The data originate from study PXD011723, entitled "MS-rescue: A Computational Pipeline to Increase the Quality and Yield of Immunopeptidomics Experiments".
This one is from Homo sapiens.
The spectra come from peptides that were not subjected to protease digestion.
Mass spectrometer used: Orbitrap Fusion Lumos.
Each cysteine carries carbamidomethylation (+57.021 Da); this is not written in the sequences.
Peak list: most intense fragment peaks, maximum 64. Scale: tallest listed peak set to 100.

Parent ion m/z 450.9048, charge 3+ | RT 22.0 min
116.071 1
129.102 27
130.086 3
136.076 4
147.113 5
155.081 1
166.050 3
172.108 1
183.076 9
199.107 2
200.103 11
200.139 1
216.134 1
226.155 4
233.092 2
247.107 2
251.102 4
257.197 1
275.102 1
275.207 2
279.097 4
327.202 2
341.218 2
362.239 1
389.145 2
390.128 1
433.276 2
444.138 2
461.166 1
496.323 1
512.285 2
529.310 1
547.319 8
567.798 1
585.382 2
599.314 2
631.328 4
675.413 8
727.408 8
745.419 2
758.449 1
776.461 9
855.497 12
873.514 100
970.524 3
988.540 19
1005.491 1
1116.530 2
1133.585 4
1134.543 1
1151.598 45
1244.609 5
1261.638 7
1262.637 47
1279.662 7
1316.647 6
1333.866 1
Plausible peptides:
  AQYDPTKNASKK 99%
PTMs: none; Chemical formula: C58H95N17O20; Matched intensity: 86%; Bond coverage: 11 of 11; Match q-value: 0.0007; Source protein: Tyrosine-protein kinase ITK/TSK (ITK, Q08881); Location: 144-155; Species: Homo sapiens; Stretches of unproven order: none
Explained peaks:
873.514 y8
1262.637 y11-NH3
1151.598 y10
129.102 y1-H2O
988.540 y9
855.497 y8-H2O
200.103 b2
776.461 y7
183.076 b2-NH3
675.413 y6
547.319 y5
1279.662 y11
147.113 y1
279.097 int(YD)
136.076 immonium Y
251.102 int(YD-CO)
1133.585 y10-H2O
631.328 y11-H2O++
970.524 y9-H2O
130.086 y1-NH3
327.202 int(PTK)
599.314 int(PTKNAS)
433.276 y4
275.207 y2
199.107 int(PT)
512.285 int(PTKNA)
362.239 y3
172.108 a2
758.449 y7-H2O
216.134 int(SK)
257.197 y2-H2O
529.310 y5-H2O
461.166 b4-NH3